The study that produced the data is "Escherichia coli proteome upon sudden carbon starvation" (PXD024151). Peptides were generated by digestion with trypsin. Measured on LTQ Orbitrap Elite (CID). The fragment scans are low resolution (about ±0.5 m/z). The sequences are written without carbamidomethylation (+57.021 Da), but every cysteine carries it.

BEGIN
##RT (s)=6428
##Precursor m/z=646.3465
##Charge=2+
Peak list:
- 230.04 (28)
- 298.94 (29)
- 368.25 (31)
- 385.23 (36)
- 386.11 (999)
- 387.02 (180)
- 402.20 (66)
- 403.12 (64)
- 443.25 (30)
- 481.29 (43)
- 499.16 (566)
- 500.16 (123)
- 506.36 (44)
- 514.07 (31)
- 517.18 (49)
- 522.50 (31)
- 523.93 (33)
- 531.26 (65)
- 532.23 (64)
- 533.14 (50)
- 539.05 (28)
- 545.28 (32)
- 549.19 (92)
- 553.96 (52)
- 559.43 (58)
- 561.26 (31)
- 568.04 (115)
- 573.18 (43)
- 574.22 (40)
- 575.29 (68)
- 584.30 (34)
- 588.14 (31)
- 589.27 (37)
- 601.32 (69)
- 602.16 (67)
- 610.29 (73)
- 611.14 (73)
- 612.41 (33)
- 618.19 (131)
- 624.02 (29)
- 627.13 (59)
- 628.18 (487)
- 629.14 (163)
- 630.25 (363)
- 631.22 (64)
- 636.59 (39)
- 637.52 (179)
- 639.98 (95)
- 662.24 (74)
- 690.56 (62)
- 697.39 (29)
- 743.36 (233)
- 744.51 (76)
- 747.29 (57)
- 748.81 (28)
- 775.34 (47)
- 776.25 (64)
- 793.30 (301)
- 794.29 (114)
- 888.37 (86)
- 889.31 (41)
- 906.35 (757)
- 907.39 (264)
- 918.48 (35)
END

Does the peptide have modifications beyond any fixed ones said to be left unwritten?
No modifications to list.

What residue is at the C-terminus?
Arginine, i.e. R.

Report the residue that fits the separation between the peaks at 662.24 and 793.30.
Spacing 131.06 -> methionine (M), residue mass 131.04.

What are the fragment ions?
499.16 (y4) | 630.25 (y5) | 743.36 (y6) | 906.35 (y7) | 618.19 (y10²⁺) | 549.19 (b5) | 662.24 (b6) | 793.30 (b7) | 481.29 (y4-H2O) | 531.26 (b5-H2O) | 775.34 (b7-H2O) | 776.25 (b7-NH3) | 888.37 (b8-H2O) | 230.04 (a3) | 386.11 (y3 or b4) | 637.52 (precursor-H2O²⁺) | 500.16 (y4 M+1) | 631.22 (y5 M+1) | 744.51 (y6 M+1) | 794.29 (b7 M+1) | 907.39 (y7 M+1)

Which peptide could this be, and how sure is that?
GVTQYLMLPNR, 0.99

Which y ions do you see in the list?
y4, y5, y6, y7 and y10.

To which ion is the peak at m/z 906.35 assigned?
Peak at m/z 906.35, assigned y7: the last 7 residues (YLMLPNR), charge 1+.

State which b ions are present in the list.
b5, b6 and b7.